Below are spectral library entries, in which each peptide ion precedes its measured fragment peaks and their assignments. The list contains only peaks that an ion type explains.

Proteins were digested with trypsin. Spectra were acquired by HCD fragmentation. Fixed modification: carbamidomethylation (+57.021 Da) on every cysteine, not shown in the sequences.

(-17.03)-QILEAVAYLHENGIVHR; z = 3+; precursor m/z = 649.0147
243.135(100.0) (internal-LE)
136.076(99.4) (imm Y)
175.119(92.6) (y1)
110.072(84.4) (imm H)
338.208(75.2) (b3)
961.499(62.4) (y8)
581.353(61.5) (y5)
467.250(48.0) (b4)
740.392(47.6) (y13++ isotope)
197.129(47.2) (a2)
538.289(44.6) (b5)
242.150(44.3) (internal-AVA)
695.396(42.6) (y6)
102.055(42.0) (imm E)
314.171(41.6) (internal-LEA)
654.843(40.0) (y11++)
824.437(38.7) (y7)
171.113(37.1) (internal-AV)
215.139(36.6) (internal-LE-CO)
481.253(33.0) (y8++)
411.247(32.1) (y3)
739.897(31.2) (y13++)
537.793(29.4) (y9++)
143.118(27.4) (internal-AV-CO)
251.151(26.6) (internal-LH)
ID confidence: high